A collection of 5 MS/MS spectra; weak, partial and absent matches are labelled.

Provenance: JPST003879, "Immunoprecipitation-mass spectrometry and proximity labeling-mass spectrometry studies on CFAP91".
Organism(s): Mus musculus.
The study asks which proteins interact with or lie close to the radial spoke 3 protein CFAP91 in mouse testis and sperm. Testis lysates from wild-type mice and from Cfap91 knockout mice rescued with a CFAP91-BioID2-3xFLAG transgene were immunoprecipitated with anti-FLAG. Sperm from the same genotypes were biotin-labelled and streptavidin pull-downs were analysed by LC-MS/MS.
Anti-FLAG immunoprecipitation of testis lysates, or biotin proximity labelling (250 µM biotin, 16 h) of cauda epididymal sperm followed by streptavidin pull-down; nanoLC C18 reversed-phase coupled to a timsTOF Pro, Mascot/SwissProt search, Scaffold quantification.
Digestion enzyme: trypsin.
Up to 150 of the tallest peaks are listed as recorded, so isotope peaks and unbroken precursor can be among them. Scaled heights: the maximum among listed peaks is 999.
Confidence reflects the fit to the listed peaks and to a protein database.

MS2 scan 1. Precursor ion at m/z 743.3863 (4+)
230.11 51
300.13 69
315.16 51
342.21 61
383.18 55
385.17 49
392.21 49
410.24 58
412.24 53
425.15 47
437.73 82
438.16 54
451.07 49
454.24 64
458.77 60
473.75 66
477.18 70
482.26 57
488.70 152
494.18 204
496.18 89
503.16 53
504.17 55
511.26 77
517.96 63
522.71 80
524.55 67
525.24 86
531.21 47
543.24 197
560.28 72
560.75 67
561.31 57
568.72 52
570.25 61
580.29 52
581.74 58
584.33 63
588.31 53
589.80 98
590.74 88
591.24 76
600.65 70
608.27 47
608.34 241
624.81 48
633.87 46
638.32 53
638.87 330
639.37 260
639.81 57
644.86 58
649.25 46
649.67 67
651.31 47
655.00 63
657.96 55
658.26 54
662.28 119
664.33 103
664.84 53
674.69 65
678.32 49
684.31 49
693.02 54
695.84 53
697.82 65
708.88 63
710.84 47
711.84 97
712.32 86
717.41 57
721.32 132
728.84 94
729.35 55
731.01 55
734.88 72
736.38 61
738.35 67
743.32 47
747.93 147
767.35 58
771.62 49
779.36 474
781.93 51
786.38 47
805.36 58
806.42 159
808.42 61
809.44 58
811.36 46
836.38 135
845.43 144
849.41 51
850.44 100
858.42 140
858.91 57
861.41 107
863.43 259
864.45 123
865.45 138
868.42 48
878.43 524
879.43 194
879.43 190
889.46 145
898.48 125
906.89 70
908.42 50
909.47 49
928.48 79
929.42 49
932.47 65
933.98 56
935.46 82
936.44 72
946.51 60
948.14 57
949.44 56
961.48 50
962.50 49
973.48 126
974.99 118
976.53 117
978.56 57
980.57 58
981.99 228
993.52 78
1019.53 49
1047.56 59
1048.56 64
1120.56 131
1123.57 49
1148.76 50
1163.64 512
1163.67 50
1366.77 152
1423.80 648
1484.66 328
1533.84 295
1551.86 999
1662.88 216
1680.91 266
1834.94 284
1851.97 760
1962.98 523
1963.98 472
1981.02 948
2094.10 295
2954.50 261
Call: LGEHNINVLEGNEQFIDAANIIKH(cam)PK (25%); else LGEHNINVLEGNEQFID(cam)AANIIKHPK (10%)
The doubt is over which residue is modified.
Marked peaks (first sequence):
* 1163.64 = y10
* 638.87 = y11^2+
* 1423.80 = y12
* 1551.86 = y13
* 517.96 = y13^3+
* 1680.91 = y14
* 1851.97 = y16
* 1981.02 = y17
* 2094.10 = y18
* 1047.56 = y18^2+
* 845.43 = y22^3+
* 664.33 = b6
* 1533.84 = y13-H2O
* 1662.88 = y14-H2O
* 889.46 = y15-NH3^2+
* 1834.94 = y16-NH3
* 1962.98 = y17-H2O
* 981.99 = y17-H2O^2+
* 580.29 = b11-NH3^2+
* 639.37 = y11^2+ 13C
* 1963.98 = y17-H2O 13C

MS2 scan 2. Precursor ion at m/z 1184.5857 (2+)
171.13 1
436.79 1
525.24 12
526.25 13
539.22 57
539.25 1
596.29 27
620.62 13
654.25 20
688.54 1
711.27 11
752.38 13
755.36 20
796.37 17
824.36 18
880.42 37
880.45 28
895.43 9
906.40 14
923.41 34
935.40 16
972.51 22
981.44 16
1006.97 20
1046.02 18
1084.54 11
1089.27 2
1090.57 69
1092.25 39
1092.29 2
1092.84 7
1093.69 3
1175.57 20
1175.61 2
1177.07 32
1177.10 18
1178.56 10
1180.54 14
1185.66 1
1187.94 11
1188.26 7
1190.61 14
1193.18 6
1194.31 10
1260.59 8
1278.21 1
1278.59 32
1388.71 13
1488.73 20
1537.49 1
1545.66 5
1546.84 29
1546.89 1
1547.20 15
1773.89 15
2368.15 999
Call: NFYGGN(deam)GIVGAQVPLGAGVAFAC(cam)K (98%)
Mods: deamidation on N6 and carbamidomethylation on C23; Theoretical neutral mass: 2367.1682 Da; Protein's organism: Mus musculus
Marked peaks:
* 525.24 = y4
* 596.29 = y5
* 752.38 = y7
* 880.42 = y9
* 1090.57 = y11
* 1388.71 = y14
* 972.51 = y21^2+
* 539.22 = b5
* 654.25 = b6
* 711.27 = b7
* 824.36 = b8
* 923.41 = b9
* 1278.59 = b13
* 1488.73 = b15
* 906.40 = b9-NH3
* 1260.59 = b13-H2O
* 895.43 = a9
* 1175.57 = precursor-H2O^2+
* 2368.15 = precursor

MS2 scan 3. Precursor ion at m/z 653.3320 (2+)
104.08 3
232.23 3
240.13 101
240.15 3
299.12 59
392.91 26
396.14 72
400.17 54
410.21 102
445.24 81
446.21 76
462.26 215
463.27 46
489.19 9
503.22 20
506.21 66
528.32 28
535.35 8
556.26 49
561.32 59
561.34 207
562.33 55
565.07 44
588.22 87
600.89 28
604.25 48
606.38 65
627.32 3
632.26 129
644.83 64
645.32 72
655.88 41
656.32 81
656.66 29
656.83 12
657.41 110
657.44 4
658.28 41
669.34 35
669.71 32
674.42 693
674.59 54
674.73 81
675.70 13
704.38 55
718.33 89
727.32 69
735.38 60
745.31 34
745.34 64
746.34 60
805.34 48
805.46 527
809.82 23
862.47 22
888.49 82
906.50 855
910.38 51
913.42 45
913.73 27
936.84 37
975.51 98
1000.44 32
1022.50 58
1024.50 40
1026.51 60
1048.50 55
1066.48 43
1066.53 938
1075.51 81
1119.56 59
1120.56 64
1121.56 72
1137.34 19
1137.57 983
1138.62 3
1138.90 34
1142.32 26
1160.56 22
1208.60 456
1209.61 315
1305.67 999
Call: PAAC(cam)TMLVSSLR (99%)
Mods: carbamidomethylation on C4; Theoretical neutral mass: 1304.6581 Da
Marked peaks:
* 462.26 = y4
* 561.34 = y5
* 674.42 = y6
* 805.46 = y7
* 906.50 = y8
* 1066.53 = y9
* 1137.57 = y10
* 1208.60 = y11
* 240.13 = b3
* 400.17 = b4
* 632.26 = b6
* 745.34 = b7
* 445.24 = y4-NH3
* 888.49 = y8-H2O
* 1048.50 = y9-H2O
* 1119.56 = y10-H2O
* 1120.56 = y10-NH3
* 727.32 = b7-H2O
* 913.42 = b9-H2O
* 1000.44 = b10-H2O
* 604.25 = a6
* 644.83 = precursor-NH3^2+
* 1305.67 = precursor
* 506.21 = int C(cam)TML
* 1121.56 = y10-NH3 13C
* 1209.61 = y11 13C

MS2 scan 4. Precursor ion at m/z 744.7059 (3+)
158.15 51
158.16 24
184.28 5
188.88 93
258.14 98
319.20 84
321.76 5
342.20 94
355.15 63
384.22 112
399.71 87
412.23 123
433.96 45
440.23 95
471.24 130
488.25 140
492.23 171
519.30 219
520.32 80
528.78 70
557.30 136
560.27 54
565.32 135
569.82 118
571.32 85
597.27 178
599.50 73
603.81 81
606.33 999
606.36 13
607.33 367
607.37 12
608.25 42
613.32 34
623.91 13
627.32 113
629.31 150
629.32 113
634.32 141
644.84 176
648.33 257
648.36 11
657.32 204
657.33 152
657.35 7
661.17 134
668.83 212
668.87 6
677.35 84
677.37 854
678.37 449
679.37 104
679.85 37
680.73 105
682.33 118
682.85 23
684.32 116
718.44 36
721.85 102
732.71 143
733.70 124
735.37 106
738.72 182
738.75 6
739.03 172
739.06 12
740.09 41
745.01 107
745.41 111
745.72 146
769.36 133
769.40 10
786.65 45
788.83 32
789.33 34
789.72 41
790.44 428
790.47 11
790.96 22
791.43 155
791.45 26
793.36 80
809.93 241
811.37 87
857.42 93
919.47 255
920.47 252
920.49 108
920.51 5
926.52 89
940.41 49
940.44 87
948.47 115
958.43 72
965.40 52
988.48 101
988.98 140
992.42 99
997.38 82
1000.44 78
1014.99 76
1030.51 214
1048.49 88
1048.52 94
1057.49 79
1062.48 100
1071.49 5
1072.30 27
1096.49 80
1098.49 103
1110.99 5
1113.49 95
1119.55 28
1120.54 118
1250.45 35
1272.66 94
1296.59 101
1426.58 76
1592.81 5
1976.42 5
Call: (cam)-QADLEKEELAEELASSLSGR (35%)
Marked peaks:
* 606.33 = y6
* 677.35 = y7
* 790.44 = y8
* 919.47 = y9
* 1048.52 = y10
* 1119.55 = y11
* 809.93 = y15^2+
* 988.48 = y18^2+
* 657.32 = b11^2+
* 721.85 = b12^2+
* 857.42 = b15^2+
* 1030.51 = y10-H2O
* 1014.99 = y19-H2O^2+
* 1296.59 = b11-NH3
* 769.36 = b13-H2O^2+
* 948.47 = b17-H2O^2+
* 738.72 = precursor-H2O^3+
* 739.03 = precursor-NH3^3+
* 607.33 = y6 13C
* 920.47 = y9 13C
* 988.98 = y18^2+ 13C

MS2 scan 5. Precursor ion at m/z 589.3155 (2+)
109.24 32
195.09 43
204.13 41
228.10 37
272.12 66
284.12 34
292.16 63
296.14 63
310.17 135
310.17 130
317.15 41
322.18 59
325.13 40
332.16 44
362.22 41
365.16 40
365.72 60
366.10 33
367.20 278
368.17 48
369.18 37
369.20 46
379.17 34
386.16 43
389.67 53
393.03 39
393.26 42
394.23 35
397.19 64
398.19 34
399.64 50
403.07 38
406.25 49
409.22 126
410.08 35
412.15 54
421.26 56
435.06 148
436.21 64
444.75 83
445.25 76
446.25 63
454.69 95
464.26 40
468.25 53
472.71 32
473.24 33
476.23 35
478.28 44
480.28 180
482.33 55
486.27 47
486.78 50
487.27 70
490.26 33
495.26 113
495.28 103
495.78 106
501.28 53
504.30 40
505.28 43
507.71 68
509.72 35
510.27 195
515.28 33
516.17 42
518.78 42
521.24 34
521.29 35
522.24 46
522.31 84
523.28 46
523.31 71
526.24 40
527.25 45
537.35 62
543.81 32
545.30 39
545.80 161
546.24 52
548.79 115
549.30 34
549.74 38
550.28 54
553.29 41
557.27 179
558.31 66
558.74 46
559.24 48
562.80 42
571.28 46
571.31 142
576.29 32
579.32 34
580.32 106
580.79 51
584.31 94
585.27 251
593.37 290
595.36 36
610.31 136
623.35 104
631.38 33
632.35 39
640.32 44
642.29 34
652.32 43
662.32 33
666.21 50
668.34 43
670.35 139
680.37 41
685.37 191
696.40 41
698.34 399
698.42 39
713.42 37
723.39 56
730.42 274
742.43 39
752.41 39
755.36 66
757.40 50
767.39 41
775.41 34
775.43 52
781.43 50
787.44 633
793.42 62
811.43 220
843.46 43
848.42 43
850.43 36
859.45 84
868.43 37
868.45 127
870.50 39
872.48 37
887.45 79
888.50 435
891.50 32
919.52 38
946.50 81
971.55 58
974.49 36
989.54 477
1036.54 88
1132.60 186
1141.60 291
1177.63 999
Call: no peptide assigned